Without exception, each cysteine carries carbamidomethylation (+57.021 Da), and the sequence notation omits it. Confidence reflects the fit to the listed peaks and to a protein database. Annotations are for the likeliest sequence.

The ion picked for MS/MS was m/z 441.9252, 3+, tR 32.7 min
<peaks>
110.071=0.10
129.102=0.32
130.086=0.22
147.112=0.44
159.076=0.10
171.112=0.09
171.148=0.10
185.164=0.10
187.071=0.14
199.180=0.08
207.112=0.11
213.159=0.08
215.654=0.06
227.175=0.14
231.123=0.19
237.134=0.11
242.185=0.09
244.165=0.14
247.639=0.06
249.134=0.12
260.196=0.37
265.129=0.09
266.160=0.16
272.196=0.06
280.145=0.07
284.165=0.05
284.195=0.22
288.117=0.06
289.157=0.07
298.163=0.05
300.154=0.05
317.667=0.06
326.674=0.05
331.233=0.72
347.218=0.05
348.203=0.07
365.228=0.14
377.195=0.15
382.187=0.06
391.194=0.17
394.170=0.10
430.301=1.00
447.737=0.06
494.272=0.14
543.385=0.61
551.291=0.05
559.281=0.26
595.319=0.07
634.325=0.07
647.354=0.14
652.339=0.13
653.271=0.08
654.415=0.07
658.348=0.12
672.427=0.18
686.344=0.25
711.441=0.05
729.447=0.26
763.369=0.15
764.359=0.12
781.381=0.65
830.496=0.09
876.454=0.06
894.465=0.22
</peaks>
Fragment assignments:
430.301,y4
331.233,y3
781.381,b7
543.385,y5
147.112,y1
260.196,y2
129.102,y1-H2O
729.447,y7
130.086,y1-NH3
894.465,b8
284.195,internal-IVA
672.427,y6
391.194,b7^2+
266.160,b2
763.369,b7-H2O
365.228,b3
494.272,b4
187.071,internal-GE
652.339,b6
249.134,b2-NH3
764.359,b7-NH3
237.134,internal-HV
159.076,internal-TG
185.164,internal-IV-CO
110.071,immonium H
171.112,internal-VA
242.185,y2-H2O
830.496,y8
213.159,internal-IV
634.325,b6-H2O
654.415,y6-H2O
595.319,b5
289.157,b5-H2O^2+
348.203,b3-NH3
382.187,b7-H2O^2+
876.454,b8-H2O
447.737,b8^2+
247.639,b4^2+
215.654,y4^2+
317.667,b6-H2O^2+
288.117,internal-ETG
272.196,y5^2+
347.218,b3-H2O
298.163,b5^2+
300.154,internal-GEI
711.441,y7-H2O
326.674,b6^2+
First choice: KHVETGEIVALK
Chance of being right: 0.99
Theoretical neutral mass: 1322.7558 Da; Taxon: Homo sapiens

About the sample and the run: In terms of species, the sample is from Homo sapiens. The data were collected using HCD fragmentation.